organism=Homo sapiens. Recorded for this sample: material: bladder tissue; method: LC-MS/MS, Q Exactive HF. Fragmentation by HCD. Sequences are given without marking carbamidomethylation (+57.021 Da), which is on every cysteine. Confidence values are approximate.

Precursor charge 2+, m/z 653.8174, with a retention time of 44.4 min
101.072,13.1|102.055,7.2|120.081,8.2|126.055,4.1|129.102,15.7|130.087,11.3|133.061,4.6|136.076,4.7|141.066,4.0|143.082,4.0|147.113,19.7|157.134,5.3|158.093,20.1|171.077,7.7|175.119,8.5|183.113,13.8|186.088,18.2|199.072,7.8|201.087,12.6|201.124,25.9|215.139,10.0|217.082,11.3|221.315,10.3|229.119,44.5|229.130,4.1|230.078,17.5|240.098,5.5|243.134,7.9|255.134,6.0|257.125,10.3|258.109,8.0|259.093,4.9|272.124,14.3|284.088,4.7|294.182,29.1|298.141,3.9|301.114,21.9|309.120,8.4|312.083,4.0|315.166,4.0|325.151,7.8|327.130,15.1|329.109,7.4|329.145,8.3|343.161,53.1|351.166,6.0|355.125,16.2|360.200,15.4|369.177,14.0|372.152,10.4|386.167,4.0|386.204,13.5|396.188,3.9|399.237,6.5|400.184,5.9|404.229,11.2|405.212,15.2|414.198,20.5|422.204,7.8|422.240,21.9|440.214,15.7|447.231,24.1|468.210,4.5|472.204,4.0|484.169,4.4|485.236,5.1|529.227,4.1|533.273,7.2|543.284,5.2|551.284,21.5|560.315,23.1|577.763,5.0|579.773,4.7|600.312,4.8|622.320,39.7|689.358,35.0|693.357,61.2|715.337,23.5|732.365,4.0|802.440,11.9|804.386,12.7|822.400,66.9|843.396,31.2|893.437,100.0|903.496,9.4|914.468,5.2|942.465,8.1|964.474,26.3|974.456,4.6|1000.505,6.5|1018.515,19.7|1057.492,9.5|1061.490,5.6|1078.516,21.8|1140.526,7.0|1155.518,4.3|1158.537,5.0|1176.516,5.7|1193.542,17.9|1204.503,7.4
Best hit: LDNAAEAAEQFK
Chance of being right: 99%
Competing matches: none in contention
Mods: none
Chemical formula: C56H87N15O21
Bonds covered: 11 of 11
From protein: DnaJ homolog subfamily C member 21 (DNAJC21, Q5F1R6)
Precursor neutral mass: 1305.620 Da
Order not fixed by the main ion series: none
Labelled peaks: 147.113 = y1+ +K | 294.182 = y2+ +F | 422.240 = y3+ +Q | 551.284 = y4+ +E | 622.320 = y5+ +A | 693.357 = y6+ +A | 822.400 = y7+ +E | 893.437 = y8+ +A | 964.474 = y9+ +A | 1078.516 = y10+ +N | 1193.542 = y11+ +D | 229.119 = b2+ +LD | 343.161 = b3+ +N | 414.198 = b4+ +A | 485.236 = b5+ +A | 129.102 = y1-H2O+ | 130.087 = y1-NH3+ | 404.229 = y3-H2O+ | 405.212 = y3-NH3+ | 533.273 = y4-H2O+ | 804.386 = y7-H2O+ | 1061.490 = y10-NH3+ | 1176.516 = y11-NH3+ | 325.151 = b3-H2O+ | 396.188 = b4-H2O+ | 468.210 = b5-NH3+ | 201.124 = a2+ | 315.166 = a3+ | 386.204 = a4+ | 143.082 = int. AA | 158.093 = int. NA-CO | 186.088 = int. NA | 201.087 = int. AE | 230.078 = int. DN | 240.098 = int. EQ-H2O | 257.125 = int. NAA | 258.109 = int. EQ | 272.124 = int. AAE | 301.114 = int. DNA | 329.145 = int. AEQ | 372.152 = int. DNAA | 386.167 = int. NAAE | 400.184 = int. AAEQ | 101.072 = immonium Q | 102.055 = immonium E | 120.081 = immonium F